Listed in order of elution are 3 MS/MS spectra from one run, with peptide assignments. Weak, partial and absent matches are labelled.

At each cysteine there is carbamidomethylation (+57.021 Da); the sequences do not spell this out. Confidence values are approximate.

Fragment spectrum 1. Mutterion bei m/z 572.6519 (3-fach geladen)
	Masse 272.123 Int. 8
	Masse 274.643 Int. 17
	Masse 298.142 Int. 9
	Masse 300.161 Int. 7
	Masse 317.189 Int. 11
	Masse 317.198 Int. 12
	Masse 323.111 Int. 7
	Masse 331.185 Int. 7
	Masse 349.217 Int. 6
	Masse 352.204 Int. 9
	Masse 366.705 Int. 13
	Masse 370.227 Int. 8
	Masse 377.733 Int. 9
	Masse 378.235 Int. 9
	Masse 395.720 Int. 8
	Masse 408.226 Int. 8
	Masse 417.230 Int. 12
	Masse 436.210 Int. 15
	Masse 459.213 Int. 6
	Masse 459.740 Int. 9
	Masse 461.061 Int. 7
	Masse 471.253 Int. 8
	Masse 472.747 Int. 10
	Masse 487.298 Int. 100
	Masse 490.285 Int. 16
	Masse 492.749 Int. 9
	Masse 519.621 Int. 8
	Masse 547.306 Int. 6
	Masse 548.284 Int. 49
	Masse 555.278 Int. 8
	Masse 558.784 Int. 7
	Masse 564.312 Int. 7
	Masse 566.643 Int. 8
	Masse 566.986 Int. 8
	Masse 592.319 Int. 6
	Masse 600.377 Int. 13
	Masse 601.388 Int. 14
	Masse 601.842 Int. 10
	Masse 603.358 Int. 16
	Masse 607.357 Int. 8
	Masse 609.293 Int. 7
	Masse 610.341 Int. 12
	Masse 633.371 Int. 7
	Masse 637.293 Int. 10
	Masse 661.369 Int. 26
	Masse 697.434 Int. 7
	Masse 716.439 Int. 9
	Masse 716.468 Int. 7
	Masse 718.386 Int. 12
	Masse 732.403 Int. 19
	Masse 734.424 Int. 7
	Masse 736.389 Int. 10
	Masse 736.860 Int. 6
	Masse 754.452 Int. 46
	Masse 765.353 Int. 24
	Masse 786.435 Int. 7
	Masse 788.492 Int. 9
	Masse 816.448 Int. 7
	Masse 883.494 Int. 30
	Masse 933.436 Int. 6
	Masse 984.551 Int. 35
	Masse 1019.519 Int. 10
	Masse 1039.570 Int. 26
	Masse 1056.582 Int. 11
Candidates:
1) LNALVSRETCARVAR, probability 60%
Matched peaks:
	Masse 272.123 Int. 8 = unknown
	Masse 274.643 Int. 17 = unknown
	Masse 298.142 Int. 9 = unknown
	Masse 300.161 Int. 7 = unknown
	Masse 317.189 Int. 11 = unknown
	Masse 317.198 Int. 12 = unknown
	Masse 323.111 Int. 7 = unknown
	Masse 331.185 Int. 7 = unknown
	Masse 349.217 Int. 6 = unknown
	Masse 352.204 Int. 9 = unknown
	Masse 366.705 Int. 13 = y(6)²⁺
	Masse 370.227 Int. 8 = unknown
	Masse 377.733 Int. 9 = b(7)²⁺
	Masse 378.235 Int. 9 = unknown
	Masse 395.720 Int. 8 = unknown
	Masse 408.226 Int. 8 = y(7)-H2O²⁺
	Masse 417.230 Int. 12 = y(7)²⁺
	Masse 436.210 Int. 15 = unknown
	Masse 459.213 Int. 6 = unknown
	Masse 459.740 Int. 9 = unknown
	Masse 461.061 Int. 7 = unknown
	Masse 471.253 Int. 8 = unknown
	Masse 472.747 Int. 10 = y(8)-H2O²⁺
	Masse 487.298 Int. 100 = unknown
	Masse 490.285 Int. 16 = unknown
	Masse 492.749 Int. 9 = unknown
	Masse 519.621 Int. 8 = unknown
	Masse 547.306 Int. 6 = unknown
	Masse 548.284 Int. 49 = unknown
	Masse 555.278 Int. 8 = unknown
	Masse 558.784 Int. 7 = unknown
	Masse 564.312 Int. 7 = unknown
	Masse 566.643 Int. 8 = p-H2O³⁺
	Masse 566.986 Int. 8 = unknown
	Masse 592.319 Int. 6 = unknown
	Masse 600.377 Int. 13 = unknown
	Masse 601.388 Int. 14 = unknown
	Masse 601.842 Int. 10 = unknown
	Masse 603.358 Int. 16 = unknown
	Masse 607.357 Int. 8 = unknown
	Masse 609.293 Int. 7 = unknown
	Masse 610.341 Int. 12 = unknown
	Masse 633.371 Int. 7 = unknown
	Masse 637.293 Int. 10 = unknown
	Masse 661.369 Int. 26 = unknown
	Masse 697.434 Int. 7 = unknown
	Masse 716.439 Int. 9 = unknown
	Masse 716.468 Int. 7 = unknown
	Masse 718.386 Int. 12 = unknown
	Masse 732.403 Int. 19 = y(6)
	Masse 734.424 Int. 7 = unknown
	Masse 736.389 Int. 10 = y(13)-NH3²⁺
	Masse 736.860 Int. 6 = unknown
	Masse 754.452 Int. 46 = b(7)
	Masse 765.353 Int. 24 = unknown
	Masse 786.435 Int. 7 = unknown
	Masse 788.492 Int. 9 = unknown
	Masse 816.448 Int. 7 = unknown
	Masse 883.494 Int. 30 = b(8)
	Masse 933.436 Int. 6 = unknown
	Masse 984.551 Int. 35 = b(9)
	Masse 1019.519 Int. 10 = unknown
	Masse 1039.570 Int. 26 = unknown
	Masse 1056.582 Int. 11 = unknown

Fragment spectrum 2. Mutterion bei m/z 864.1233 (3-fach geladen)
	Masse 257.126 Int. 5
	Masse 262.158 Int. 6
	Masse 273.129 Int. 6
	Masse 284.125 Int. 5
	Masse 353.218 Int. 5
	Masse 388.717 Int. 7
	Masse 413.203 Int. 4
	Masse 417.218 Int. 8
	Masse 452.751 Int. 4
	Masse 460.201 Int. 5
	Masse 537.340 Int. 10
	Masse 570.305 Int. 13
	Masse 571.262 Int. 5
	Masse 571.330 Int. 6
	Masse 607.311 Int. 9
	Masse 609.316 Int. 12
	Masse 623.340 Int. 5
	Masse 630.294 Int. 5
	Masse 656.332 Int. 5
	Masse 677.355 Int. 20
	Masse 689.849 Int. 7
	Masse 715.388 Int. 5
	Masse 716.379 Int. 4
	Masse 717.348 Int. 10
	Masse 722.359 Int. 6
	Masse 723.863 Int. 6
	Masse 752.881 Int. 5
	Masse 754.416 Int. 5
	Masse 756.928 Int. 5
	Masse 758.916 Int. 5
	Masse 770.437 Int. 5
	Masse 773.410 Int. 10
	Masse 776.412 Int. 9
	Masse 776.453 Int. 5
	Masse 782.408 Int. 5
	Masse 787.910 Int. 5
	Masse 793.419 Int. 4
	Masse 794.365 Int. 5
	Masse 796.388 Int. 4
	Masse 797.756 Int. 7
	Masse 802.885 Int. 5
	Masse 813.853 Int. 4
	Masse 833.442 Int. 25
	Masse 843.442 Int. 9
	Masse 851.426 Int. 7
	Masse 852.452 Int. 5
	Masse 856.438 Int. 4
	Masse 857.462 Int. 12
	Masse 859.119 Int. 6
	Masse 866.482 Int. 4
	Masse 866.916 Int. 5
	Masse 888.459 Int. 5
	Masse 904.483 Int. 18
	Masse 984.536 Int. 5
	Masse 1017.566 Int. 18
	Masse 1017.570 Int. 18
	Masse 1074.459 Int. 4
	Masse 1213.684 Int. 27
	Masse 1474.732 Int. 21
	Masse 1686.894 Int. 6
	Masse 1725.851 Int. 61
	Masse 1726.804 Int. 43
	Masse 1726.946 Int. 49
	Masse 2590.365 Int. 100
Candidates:
1) LSDLFNRPFATDPVIAGVTADSRK, probability 90%
PTMs: none; Chemical formula: C115H184N32O36; Backbone bonds with an ion: 8 of 23; Residues whose order the peaks leave open: L1-A10, T11-D12, T19-K24
Matched peaks:
	Masse 257.126 Int. 5 = unknown
	Masse 262.158 Int. 6 = unknown
	Masse 273.129 Int. 6 = unknown
	Masse 284.125 Int. 5 = unknown
	Masse 353.218 Int. 5 = unknown
	Masse 388.717 Int. 7 = y(7)²⁺
	Masse 413.203 Int. 4 = int(TDPV)
	Masse 417.218 Int. 8 = unknown
	Masse 452.751 Int. 4 = y(9)²⁺
	Masse 460.201 Int. 5 = unknown
	Masse 537.340 Int. 10 = int(PVIAGV)
	Masse 570.305 Int. 13 = unknown
	Masse 571.262 Int. 5 = unknown
	Masse 571.330 Int. 6 = unknown
	Masse 607.311 Int. 9 = unknown
	Masse 609.316 Int. 12 = unknown
	Masse 623.340 Int. 5 = unknown
	Masse 630.294 Int. 5 = unknown
	Masse 656.332 Int. 5 = unknown
	Masse 677.355 Int. 20 = y(6)
	Masse 689.849 Int. 7 = unknown
	Masse 715.388 Int. 5 = y(14)²⁺
	Masse 716.379 Int. 4 = unknown
	Masse 717.348 Int. 10 = unknown
	Masse 722.359 Int. 6 = unknown
	Masse 723.863 Int. 6 = unknown
	Masse 752.881 Int. 5 = unknown
	Masse 754.416 Int. 5 = unknown
	Masse 756.928 Int. 5 = unknown
	Masse 758.916 Int. 5 = unknown
	Masse 770.437 Int. 5 = unknown
	Masse 773.410 Int. 10 = unknown
	Masse 776.412 Int. 9 = y(7)
	Masse 776.453 Int. 5 = unknown
	Masse 782.408 Int. 5 = unknown
	Masse 787.910 Int. 5 = unknown
	Masse 793.419 Int. 4 = unknown
	Masse 794.365 Int. 5 = unknown
	Masse 796.388 Int. 4 = unknown
	Masse 797.756 Int. 7 = unknown
	Masse 802.885 Int. 5 = unknown
	Masse 813.853 Int. 4 = unknown
	Masse 833.442 Int. 25 = y(8)
	Masse 843.442 Int. 9 = unknown
	Masse 851.426 Int. 7 = unknown
	Masse 852.452 Int. 5 = unknown
	Masse 856.438 Int. 4 = unknown
	Masse 857.462 Int. 12 = unknown
	Masse 859.119 Int. 6 = unknown
	Masse 866.482 Int. 4 = unknown
	Masse 866.916 Int. 5 = unknown
	Masse 888.459 Int. 5 = unknown
	Masse 904.483 Int. 18 = y(9)
	Masse 984.536 Int. 5 = unknown
	Masse 1017.566 Int. 18 = unknown
	Masse 1017.570 Int. 18 = y(10)
	Masse 1074.459 Int. 4 = unknown
	Masse 1213.684 Int. 27 = y(12)
	Masse 1474.732 Int. 21 = b(13)
	Masse 1686.894 Int. 6 = b(15)
	Masse 1725.851 Int. 61 = unknown
	Masse 1726.804 Int. 43 = unknown
	Masse 1726.946 Int. 49 = y(17)-H2O
	Masse 2590.365 Int. 100 = p

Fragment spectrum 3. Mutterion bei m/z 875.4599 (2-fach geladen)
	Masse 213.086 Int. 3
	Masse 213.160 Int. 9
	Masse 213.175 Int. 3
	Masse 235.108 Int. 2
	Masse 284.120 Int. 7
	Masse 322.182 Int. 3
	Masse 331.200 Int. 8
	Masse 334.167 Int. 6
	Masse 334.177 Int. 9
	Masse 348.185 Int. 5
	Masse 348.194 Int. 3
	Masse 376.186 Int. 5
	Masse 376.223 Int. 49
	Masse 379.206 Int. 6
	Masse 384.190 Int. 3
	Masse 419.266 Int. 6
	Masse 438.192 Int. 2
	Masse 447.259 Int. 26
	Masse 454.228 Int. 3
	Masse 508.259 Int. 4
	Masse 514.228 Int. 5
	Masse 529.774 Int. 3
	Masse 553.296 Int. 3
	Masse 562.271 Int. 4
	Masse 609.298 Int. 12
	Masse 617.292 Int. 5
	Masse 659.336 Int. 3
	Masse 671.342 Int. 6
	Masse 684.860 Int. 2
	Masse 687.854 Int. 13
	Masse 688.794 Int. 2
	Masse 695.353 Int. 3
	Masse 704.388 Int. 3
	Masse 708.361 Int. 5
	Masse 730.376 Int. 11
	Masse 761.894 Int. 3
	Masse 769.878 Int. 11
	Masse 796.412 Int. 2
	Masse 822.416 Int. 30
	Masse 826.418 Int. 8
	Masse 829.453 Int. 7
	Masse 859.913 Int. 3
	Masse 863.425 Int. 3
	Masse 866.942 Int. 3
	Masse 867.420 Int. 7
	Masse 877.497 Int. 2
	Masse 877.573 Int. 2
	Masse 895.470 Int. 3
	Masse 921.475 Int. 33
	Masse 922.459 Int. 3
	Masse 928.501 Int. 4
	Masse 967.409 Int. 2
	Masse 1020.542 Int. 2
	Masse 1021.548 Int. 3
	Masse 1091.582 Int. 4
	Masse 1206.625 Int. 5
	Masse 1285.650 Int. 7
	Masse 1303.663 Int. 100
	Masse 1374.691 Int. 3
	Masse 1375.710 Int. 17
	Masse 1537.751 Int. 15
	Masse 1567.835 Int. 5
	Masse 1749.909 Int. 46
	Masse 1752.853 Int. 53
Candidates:
1) VLYAPDAVVNVTEGFR, probability 99%
PTMs: none; Chemical formula: C80H124N20O24; Backbone bonds with an ion: 13 of 15; Residues whose order the peaks leave open: V1-L2, F15-R16
Matched peaks:
	Masse 213.086 Int. 3 = int(PD)
	Masse 213.160 Int. 9 = b(2)
	Masse 213.175 Int. 3 = unknown
	Masse 235.108 Int. 2 = int(YA)
	Masse 284.120 Int. 7 = unknown
	Masse 322.182 Int. 3 = y(2)
	Masse 331.200 Int. 8 = unknown
	Masse 334.167 Int. 6 = unknown
	Masse 334.177 Int. 9 = unknown
	Masse 348.185 Int. 5 = unknown
	Masse 348.194 Int. 3 = int(LYA)
	Masse 376.186 Int. 5 = unknown
	Masse 376.223 Int. 49 = b(3)
	Masse 379.206 Int. 6 = y(3)
	Masse 384.190 Int. 3 = unknown
	Masse 419.266 Int. 6 = a(4)
	Masse 438.192 Int. 2 = unknown
	Masse 447.259 Int. 26 = b(4)
	Masse 454.228 Int. 3 = unknown
	Masse 508.259 Int. 4 = y(4)
	Masse 514.228 Int. 5 = unknown
	Masse 529.774 Int. 3 = unknown
	Masse 553.296 Int. 3 = unknown
	Masse 562.271 Int. 4 = unknown
	Masse 609.298 Int. 12 = y(5)
	Masse 617.292 Int. 5 = unknown
	Masse 659.336 Int. 3 = b(6)
	Masse 671.342 Int. 6 = unknown
	Masse 684.860 Int. 2 = unknown
	Masse 687.854 Int. 13 = y(13)²⁺
	Masse 688.794 Int. 2 = unknown
	Masse 695.353 Int. 3 = unknown
	Masse 704.388 Int. 3 = unknown
	Masse 708.361 Int. 5 = y(6)
	Masse 730.376 Int. 11 = b(7)
	Masse 761.894 Int. 3 = unknown
	Masse 769.878 Int. 11 = unknown
	Masse 796.412 Int. 2 = unknown
	Masse 822.416 Int. 30 = y(7)
	Masse 826.418 Int. 8 = unknown
	Masse 829.453 Int. 7 = b(8)
	Masse 859.913 Int. 3 = unknown
	Masse 863.425 Int. 3 = unknown
	Masse 866.942 Int. 3 = p-NH3²⁺
	Masse 867.420 Int. 7 = unknown
	Masse 877.497 Int. 2 = unknown
	Masse 877.573 Int. 2 = unknown
	Masse 895.470 Int. 3 = unknown
	Masse 921.475 Int. 33 = y(8)
	Masse 922.459 Int. 3 = unknown
	Masse 928.501 Int. 4 = b(9)
	Masse 967.409 Int. 2 = unknown
	Masse 1020.542 Int. 2 = y(9)
	Masse 1021.548 Int. 3 = y(9) iso1
	Masse 1091.582 Int. 4 = y(10)
	Masse 1206.625 Int. 5 = y(11)
	Masse 1285.650 Int. 7 = y(12)-H2O
	Masse 1303.663 Int. 100 = y(12)
	Masse 1374.691 Int. 3 = y(13)
	Masse 1375.710 Int. 17 = unknown
	Masse 1537.751 Int. 15 = y(14)
	Masse 1567.835 Int. 5 = unknown
	Masse 1749.909 Int. 46 = p
	Masse 1752.853 Int. 53 = unknown

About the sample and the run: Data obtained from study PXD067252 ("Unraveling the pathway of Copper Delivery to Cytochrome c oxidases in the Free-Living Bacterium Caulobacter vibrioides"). Biological source: Caulobacter vibrioides NA1000. Conditions of this sample: strain: NA1000; material: whole cells. Proteolysis was carried out with trypsin. The instrument was timsTOF Pro.